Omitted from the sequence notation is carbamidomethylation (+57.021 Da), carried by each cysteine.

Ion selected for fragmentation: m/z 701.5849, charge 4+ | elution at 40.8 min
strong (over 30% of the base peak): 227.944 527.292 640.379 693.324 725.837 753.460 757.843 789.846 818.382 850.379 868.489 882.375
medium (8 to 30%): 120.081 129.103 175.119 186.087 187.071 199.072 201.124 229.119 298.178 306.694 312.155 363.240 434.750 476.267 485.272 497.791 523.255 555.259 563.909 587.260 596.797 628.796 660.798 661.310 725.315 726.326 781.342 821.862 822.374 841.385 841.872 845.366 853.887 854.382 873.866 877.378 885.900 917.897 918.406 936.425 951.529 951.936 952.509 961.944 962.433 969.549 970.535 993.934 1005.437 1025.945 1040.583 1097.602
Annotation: 640.379: b6, 850.379: y14-CH4SO++, 868.489: b8, 527.292: b5, 882.375: y14++, 753.460: b7, 757.843: y12-CH4SO++, 789.846: y12++, 628.796: y10-CH4SO++, 725.315: y11++, 885.900: y15-CH4SO++, 969.549: b9, 587.260: y9++, 951.529: b9-H2O, 485.272: b9++, 660.798: y10++, 476.267: b9-H2O++, 229.119: int LD, 993.934: y17-CH4SO++, 918.406: y15++ M+1, 186.087: int GQ, 1040.583: b10, 952.509: b9-NH3, 120.081: imm F, 555.259: y9-CH4SO++, 175.119: y1, 845.366: y13-NH3++, 873.866: y14-NH3++, 434.750: b8++, 1025.945: y17++, 917.897: y15++, 1097.602: b11, 201.124: int LD-CO
Call: AARLDILDTAGQEEFGAM(+15.99)REQYM(+15.99)R (99%)
Modifications: oxidation on M18 and oxidation on M23; Chemical formula: C117H187N35O41S2; Theoretical neutral mass: 2802.3065 Da; Explained intensity: 61%; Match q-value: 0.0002; Measured neutral mass: 2802.310 Da; Order taken from the database: A1-D5, G16-M23

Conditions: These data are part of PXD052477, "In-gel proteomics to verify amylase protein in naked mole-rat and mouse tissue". The study's record names Mus musculus and Heterocephalus glaber. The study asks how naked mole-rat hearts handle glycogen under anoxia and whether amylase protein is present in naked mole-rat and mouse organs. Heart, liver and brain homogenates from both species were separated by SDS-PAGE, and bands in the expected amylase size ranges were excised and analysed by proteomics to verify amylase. Experimental condition: extract: in-gel tryptic digest. Protease: trypsin. Mass spectrometer: Orbitrap Exploris 480. Fragmentation method: HCD.